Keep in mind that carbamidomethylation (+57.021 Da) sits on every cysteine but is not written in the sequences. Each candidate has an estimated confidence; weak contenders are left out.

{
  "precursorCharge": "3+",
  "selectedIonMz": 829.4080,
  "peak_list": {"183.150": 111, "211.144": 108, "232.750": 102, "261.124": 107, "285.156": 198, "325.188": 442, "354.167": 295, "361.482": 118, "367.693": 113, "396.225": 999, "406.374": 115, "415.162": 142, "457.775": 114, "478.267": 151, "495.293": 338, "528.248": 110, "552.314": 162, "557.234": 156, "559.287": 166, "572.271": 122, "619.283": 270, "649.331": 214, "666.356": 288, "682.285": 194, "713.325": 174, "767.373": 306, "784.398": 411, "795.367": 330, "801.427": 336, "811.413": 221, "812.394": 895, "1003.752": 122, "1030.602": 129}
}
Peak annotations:
| m/z | ion |
|---|---|
| 784.398 | y7 |
| 354.167 | b3 |
| 572.271 | b5 |
Best match: [-17.0265]-QELAFIENVIAQDFTTTYSANK
Conf.: 60%
Precursor neutral mass: 2485.202 Da

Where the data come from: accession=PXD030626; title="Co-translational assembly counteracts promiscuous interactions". This one is from Saccharomyces cerevisiae. Conditions of this sample: material: affinity pull-down eluate. Digestion: trypsin. Instrument = Orbitrap Fusion Lumos. Processing: isotope clusters collapsed and converted to charge 1; other peaks left as measured.